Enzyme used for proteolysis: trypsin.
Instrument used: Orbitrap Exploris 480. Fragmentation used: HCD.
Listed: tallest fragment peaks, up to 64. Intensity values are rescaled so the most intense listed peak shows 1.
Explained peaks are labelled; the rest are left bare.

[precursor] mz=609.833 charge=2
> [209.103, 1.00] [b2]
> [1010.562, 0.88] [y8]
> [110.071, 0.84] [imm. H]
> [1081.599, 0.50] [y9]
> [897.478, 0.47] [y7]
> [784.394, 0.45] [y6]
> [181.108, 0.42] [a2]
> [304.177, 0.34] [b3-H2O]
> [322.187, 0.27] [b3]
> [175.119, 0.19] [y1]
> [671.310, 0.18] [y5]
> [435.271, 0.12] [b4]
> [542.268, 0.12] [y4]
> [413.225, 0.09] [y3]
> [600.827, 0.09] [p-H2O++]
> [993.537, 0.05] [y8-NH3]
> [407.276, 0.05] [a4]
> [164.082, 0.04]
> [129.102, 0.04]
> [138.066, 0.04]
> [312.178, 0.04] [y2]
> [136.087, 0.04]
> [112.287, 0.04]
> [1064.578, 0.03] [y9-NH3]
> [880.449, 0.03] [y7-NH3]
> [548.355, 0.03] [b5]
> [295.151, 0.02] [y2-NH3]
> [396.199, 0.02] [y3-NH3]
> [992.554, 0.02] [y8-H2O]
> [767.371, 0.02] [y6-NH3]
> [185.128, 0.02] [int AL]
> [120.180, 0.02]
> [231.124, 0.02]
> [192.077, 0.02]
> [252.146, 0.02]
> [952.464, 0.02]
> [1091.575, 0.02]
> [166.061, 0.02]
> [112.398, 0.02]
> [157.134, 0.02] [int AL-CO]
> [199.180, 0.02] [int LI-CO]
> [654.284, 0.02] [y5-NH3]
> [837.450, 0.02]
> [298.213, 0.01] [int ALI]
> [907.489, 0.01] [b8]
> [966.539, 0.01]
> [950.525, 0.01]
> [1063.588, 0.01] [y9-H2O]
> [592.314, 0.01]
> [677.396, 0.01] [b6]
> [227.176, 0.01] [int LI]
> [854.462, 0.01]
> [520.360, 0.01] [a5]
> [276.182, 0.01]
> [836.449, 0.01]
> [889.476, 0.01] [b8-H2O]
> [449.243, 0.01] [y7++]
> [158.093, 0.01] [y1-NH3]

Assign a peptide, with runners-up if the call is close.
HALIIEETHR, secure